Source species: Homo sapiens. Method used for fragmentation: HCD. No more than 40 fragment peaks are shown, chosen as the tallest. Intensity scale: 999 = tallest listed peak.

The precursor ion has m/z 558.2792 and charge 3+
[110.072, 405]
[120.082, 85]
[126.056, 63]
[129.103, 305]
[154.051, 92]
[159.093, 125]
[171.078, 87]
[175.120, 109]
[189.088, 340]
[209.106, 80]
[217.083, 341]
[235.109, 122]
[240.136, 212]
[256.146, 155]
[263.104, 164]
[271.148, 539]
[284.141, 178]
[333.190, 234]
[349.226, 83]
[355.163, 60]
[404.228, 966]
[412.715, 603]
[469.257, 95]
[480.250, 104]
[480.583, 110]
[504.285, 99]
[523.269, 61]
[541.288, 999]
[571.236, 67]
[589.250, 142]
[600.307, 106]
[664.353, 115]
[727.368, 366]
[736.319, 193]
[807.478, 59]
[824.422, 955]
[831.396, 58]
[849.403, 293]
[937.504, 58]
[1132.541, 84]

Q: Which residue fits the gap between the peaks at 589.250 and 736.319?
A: Gap 147.069: phenylalanine (F), residue mass 147.068.

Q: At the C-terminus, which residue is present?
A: Arginine, written R.

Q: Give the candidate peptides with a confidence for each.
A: {"SEEKDFLPWHAASR": "99%"}

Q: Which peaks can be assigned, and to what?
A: 175.12 y1; 333.19 y3; 404.23 y4; 541.29 y5; 271.15 y5²⁺; 727.37 y6; 824.42 y7; 412.72 y7²⁺; 937.50 y8; 469.26 y8²⁺; 600.31 y10²⁺; 664.35 y11²⁺; 217.08 b2; 589.25 b5; 736.32 b6; 849.40 b7; 1132.54 b9; 571.24 b5-H2O; 831.40 b7-H2O; 189.09 a2; 209.11 int(HA); 235.11 int(DF-CO); 256.15 int(PW-CO); 263.10 int(DF); 284.14 int(PW); 504.29 int(KDFL); 110.07 imm(H); 120.08 imm(F); 159.09 imm(W)

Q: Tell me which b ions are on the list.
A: b2, b5, b6, b7 and b9.

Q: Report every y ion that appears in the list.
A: y1, y3, y4, y5, y6, y7, y8, y10 and y11.